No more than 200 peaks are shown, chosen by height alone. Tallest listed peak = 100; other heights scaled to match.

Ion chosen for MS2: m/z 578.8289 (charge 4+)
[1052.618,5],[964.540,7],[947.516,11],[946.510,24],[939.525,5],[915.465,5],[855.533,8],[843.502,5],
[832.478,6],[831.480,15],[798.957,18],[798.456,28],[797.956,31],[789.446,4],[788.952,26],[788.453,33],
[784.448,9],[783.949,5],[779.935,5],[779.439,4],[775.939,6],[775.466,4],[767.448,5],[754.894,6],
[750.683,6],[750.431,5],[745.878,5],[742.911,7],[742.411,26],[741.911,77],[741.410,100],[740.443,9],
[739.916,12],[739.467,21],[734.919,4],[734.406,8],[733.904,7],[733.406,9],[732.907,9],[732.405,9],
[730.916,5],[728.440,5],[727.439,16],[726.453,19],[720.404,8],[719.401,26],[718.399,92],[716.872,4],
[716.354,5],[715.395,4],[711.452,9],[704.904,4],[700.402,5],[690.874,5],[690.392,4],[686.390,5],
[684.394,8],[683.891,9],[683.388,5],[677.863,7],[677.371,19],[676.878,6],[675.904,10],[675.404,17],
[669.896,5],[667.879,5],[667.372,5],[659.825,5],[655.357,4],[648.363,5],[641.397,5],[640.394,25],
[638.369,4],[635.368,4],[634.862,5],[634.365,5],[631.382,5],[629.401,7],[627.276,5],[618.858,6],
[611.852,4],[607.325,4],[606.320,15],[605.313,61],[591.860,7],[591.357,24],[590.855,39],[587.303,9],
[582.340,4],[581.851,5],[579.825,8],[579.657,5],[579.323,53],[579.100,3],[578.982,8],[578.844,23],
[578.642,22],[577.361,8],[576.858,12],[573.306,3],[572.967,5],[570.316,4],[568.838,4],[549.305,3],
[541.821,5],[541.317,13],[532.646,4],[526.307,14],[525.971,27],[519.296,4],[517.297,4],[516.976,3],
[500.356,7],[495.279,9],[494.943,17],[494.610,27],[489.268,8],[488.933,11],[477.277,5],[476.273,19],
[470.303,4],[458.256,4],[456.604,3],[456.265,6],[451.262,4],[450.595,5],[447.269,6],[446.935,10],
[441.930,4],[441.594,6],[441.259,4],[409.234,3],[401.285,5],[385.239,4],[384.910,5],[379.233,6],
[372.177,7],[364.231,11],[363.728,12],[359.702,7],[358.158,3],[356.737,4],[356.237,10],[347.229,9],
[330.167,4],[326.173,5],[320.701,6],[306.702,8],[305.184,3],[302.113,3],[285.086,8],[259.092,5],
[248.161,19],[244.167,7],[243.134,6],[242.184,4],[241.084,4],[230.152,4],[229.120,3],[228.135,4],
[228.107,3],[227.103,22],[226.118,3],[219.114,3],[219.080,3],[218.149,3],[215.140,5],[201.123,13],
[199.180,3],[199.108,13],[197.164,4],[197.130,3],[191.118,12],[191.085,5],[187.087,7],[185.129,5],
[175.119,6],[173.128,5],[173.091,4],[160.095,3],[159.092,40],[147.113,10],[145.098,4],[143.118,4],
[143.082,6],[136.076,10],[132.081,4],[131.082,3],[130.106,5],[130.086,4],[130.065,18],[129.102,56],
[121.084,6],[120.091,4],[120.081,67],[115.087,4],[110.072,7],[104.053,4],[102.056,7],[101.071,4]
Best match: KLIDRKTPEVWDILEEVTK - 99%
Formula: C105H174N26O32 | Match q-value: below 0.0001 | Protein match: DNA-directed RNA polymerase subunit beta' (rpoC, B2UQY1) | Protein's organism: Akkermansia muciniphila | Measured neutral mass: 2311.286 Da | Order taken from the database: K1-L2, I3-D4, R5-T7, P8-E9
Matched peaks:
* 102.056 = imm(E)
* 129.102 = y1-H2O
* 130.086 = y1-NH3
* 130.106 = y1-H2O iso1
* 147.113 = y1
* 159.092 = imm(W)
* 160.095 = imm(W) iso1
* 173.128 = internal-VT-CO
* 199.108 = internal-TP
* 201.123 = internal-VT
* 215.140 = internal-LE-CO
* 227.103 = internal-PE
* 228.107 = internal-PE iso1
* 229.120 = internal-ID
* 230.152 = y2-H2O
* 242.184 = b2
* 243.134 = internal-LE
* 248.161 = y2
* 259.092 = internal-EE
* 302.113 = internal-WD
* 326.173 = internal-PEV
* 330.167 = internal-EVT
* 347.229 = y3
* 358.158 = internal-EEV
* 359.702 = y6^2
* 372.177 = internal-LEE
* 456.265 = b11^3
* 456.604 = b11^3 iso1
* 458.256 = y4-H2O
* 470.303 = b4
* 476.273 = y4
* 477.277 = y4 iso1
* 494.610 = b12^3
* 494.943 = b12^3 iso1
* 495.279 = b12^3 iso2
* 541.317 = b9^2
* 541.821 = b9^2 iso1
* 581.851 = b10-H2O^2
* 582.340 = b10-NH3^2
* 587.303 = y5-H2O
* 590.855 = b10^2
* 591.357 = b10^2 iso1
* 591.860 = b10^2 iso2
* 605.313 = y5
* 606.320 = y5 iso1
* 607.325 = y5 iso2
* 627.276 = internal-PEVWD
* 683.891 = b11^2
* 684.394 = b11^2 iso1
* 718.399 = y6
* 719.401 = y6 iso1
* 720.404 = y6 iso2
* 732.405 = b12-H2O^2
* 732.907 = b12-H2O^2 iso1
* 733.406 = b12-H2O^2 iso2
* 733.904 = b12-H2O^2 iso3
* 741.410 = b12^2
* 741.911 = b12^2 iso1
* 742.411 = b12^2 iso2
* 742.911 = b12^2 iso3
* 797.956 = b13^2
* 798.456 = b13^2 iso1
* 798.957 = b13^2 iso2
* 831.480 = y7
* 832.478 = y7 iso1
* 855.533 = b7
* 946.510 = y8
* 947.516 = y8 iso1

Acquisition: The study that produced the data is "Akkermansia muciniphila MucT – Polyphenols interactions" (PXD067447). Derived from Akkermansia muciniphila ATCC BAA-835. The sample: strain: MucT (ATCC BAA-835); material: cells; medium: basal medium; treatment: vehicle control; time: 12 h. enzyme=trypsin. Acquisition: HCD on Orbitrap Exploris 480.